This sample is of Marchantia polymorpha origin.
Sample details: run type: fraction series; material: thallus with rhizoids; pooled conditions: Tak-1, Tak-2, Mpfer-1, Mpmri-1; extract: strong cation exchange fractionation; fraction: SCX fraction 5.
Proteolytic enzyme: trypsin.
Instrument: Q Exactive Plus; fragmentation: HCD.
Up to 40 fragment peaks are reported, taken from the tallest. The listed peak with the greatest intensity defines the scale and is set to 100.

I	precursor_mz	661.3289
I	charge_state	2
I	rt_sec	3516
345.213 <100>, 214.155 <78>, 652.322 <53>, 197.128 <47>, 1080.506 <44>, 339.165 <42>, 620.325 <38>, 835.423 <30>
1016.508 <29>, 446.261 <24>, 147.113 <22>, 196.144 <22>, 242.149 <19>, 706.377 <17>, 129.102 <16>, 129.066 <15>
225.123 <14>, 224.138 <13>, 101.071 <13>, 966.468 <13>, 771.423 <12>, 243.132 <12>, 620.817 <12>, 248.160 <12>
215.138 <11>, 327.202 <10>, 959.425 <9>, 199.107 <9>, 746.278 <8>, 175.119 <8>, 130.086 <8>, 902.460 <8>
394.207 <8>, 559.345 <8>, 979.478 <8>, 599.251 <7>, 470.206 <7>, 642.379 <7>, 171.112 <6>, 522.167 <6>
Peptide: QINMEM[Oxidation]LTPTK, probability 99%
Elemental formula: C55H96N14O19S2
Precursor mass error: +1.1 ppm
Share of listed intensity explained: 85%
Bonds covered: 9 of 10
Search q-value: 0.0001
Protein match: Plant heme peroxidase family profile domain-containing protein (AXG93_4476s1010, A0A176W3Y4)
Species: Marchantia polymorpha
Measured neutral mass: 1320.643 Da
Order not shown by the fragments: Q1-I2
What each peak is: y3 = 345.21; a2 = 214.16; prec-H2O²⁺ = 652.32; int(LT-H2O) = 197.13; y9 = 1080.51; b3-NH3 = 339.17; y7 = 835.42; y9-CH4SO = 1016.51; y4 = 446.26; y1 = 147.11; b2 = 242.15; y6 = 706.38; y1-H2O = 129.10; b2-NH3 = 225.12; b2-H2O = 224.14; a1 = 101.07; y8 = 966.47; y7-CH4SO = 771.42; y2 = 248.16; int(LT) = 215.14; y3-H2O = 327.20; b8-H2O = 959.43; int(TP) = 199.11; b6-NH3 = 746.28; y1-NH3 = 130.09; y8-CH4SO = 902.46; y5 = 559.35; b5-NH3 = 599.25; b4-NH3 = 470.21; y6-CH4SO = 642.38; int(TP-CO) = 171.11; int(NMEM[Oxidation]) = 522.17